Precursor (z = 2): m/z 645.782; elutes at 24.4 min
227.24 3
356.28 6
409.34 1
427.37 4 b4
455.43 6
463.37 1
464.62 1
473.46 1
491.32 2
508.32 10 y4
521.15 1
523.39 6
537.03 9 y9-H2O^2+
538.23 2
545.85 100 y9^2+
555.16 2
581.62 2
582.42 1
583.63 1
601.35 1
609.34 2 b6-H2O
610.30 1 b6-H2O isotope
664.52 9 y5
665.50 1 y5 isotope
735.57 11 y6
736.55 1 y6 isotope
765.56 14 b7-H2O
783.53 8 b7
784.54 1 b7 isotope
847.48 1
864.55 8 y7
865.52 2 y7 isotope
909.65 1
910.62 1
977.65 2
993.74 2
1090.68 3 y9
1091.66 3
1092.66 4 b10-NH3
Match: EAPEEARPDNY
Posterior probability: 0.99
Alternative assignments: n/a
Calculated monoisotopic mass: 1289.5524 Da | Share of listed intensity explained: 80% | Cleavages seen: 5 of 10 | From protein: Period circadian protein (per, P07663) | Organism: Drosophila melanogaster | Precursor neutral mass: 1289.549 Da

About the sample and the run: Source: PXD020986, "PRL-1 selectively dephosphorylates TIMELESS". The sample originates from Drosophila melanogaster. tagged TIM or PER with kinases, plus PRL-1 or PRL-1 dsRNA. Sample conditions: strain: S2; material: cells, immunoprecipitated gel band. Cleaved with trypsin. Mass spectrometer LTQ Orbitrap Elite, fragmentation CID. Expect fragment mass errors of up to 0.5 m/z.